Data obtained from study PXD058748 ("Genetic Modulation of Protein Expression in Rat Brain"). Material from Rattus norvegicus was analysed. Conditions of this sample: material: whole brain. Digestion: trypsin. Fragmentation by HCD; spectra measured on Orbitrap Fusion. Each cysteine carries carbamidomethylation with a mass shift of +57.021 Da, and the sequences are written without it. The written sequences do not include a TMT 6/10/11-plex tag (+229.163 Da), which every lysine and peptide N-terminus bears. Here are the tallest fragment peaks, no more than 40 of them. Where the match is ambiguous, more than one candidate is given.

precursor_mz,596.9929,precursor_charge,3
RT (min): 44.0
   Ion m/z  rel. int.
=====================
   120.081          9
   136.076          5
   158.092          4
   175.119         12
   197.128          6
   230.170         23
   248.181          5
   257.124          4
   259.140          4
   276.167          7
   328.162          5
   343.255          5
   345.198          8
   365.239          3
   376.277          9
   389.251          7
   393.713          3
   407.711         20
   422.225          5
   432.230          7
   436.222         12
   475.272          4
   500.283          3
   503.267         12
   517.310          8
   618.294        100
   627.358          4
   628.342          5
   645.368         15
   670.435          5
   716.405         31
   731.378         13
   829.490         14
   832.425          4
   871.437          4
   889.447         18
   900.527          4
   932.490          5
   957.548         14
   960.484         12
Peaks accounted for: 175.119 y1+, 276.167 y2+, 389.251 y3+, 517.310 y4+, 645.368 y5+, 716.405 y6+, 829.490 y7+, 900.527 y8+, 957.548 y9+, 345.198 b1+, 432.230 b2+, 503.267 b3+, 618.294 b4+, 731.378 b5+, 832.425 b6+, 889.447 b7+, 960.484 b8+, 158.092 y1-NH3+, 259.140 y2-NH3+, 500.283 y4-NH3+, 627.358 y5-H2O+, 628.342 y5-NH3+, 871.437 b7-H2O+, 475.272 a3+, 932.490 a8+, 257.124 int(QQ), 328.162 int(AQQ), 230.170 tag ion
Proposed peptides:
- DSADLTGALAQQLTR (firm, 99%)
Chemical formula: C72[13C]4H130N21[15N]O27 | Theoretical neutral mass: 1787.9580 Da | Precursor mass error: -0.6 ppm | Share of listed intensity explained: 80% | Backbone bonds with an ion: 14 of 14 | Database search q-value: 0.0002 | Taxon: Rattus norvegicus | Order taken from the database: none